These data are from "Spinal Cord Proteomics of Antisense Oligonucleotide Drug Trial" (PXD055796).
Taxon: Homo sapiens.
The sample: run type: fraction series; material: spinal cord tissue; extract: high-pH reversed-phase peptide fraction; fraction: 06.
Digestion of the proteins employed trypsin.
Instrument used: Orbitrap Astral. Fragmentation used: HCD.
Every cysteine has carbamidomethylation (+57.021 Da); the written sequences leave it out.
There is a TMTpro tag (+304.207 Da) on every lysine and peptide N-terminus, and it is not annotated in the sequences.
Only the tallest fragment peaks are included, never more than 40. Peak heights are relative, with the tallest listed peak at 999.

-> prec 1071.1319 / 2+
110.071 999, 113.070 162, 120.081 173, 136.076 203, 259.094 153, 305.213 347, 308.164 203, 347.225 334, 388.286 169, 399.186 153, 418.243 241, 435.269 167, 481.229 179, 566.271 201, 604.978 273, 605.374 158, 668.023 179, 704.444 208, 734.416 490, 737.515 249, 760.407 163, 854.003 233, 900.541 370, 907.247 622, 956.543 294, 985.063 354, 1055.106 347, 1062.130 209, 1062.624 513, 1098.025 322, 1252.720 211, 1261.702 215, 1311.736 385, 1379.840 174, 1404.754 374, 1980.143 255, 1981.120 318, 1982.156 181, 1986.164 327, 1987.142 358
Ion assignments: 435.269 -> y3, 605.374 -> y5, 734.416 -> y6, 1404.754 -> y12, 737.515 -> b1, 854.003 -> b10++, 418.243 -> y3-NH3, 1062.130 -> prec-H2O++, 1062.624 -> prec-NH3++, 120.081 -> immonium F, 305.213 -> tag ion
Peptide: KVQSLQDEVAFLR - fairly high
Formula: C84[13C]14H163N21[15N]4O27 | Monoisotopic mass: 2140.2501 Da | Explained intensity: 28% | Protein match: Neurofilament medium polypeptide (NEFM, P07197) | Organism: Homo sapiens | Observed mass: 2140.249 Da | Residues the ladder does not order: V2-D7, V9-A10, F11-R13